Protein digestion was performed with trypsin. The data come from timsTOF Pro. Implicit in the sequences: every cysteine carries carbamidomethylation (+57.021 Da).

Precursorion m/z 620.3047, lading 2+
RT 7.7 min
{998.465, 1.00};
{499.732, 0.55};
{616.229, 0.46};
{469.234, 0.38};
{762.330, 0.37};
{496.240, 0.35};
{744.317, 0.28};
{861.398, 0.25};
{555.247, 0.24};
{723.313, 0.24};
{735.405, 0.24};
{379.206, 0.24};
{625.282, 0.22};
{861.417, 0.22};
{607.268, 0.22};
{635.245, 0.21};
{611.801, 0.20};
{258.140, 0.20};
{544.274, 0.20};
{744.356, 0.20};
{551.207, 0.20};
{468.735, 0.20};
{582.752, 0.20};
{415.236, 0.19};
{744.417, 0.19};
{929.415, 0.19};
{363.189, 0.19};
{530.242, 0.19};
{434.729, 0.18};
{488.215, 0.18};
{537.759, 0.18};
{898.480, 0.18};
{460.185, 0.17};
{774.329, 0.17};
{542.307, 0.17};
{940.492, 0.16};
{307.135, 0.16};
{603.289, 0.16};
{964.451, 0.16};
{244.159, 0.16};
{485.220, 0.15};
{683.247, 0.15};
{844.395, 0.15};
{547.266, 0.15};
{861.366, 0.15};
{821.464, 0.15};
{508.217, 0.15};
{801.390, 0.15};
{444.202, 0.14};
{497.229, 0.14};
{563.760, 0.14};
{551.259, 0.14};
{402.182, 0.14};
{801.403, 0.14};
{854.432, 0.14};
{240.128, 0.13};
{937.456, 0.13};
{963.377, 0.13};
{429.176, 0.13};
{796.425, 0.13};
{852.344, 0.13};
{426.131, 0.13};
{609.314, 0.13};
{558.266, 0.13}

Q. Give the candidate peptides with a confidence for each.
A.
* LQHVHEGYEK | 0.99

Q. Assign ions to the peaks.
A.
998.465	y8
499.732	y8++
762.330	y6
496.240	y4
744.317	y6-H2O
555.247	y9-NH3++
379.206	b3
625.282	y5
861.417	y7
607.268	y5-H2O
611.801	precursor-NH3++
258.140	y2-H2O
964.451	b8
844.395	y7-NH3
547.266	b9++
563.760	y9++
801.403	b7

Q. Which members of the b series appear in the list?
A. b3, b7, b8 and b9.

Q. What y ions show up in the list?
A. y4, y5, y6, y7, y8 and y9.

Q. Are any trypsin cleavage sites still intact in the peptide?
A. It has none.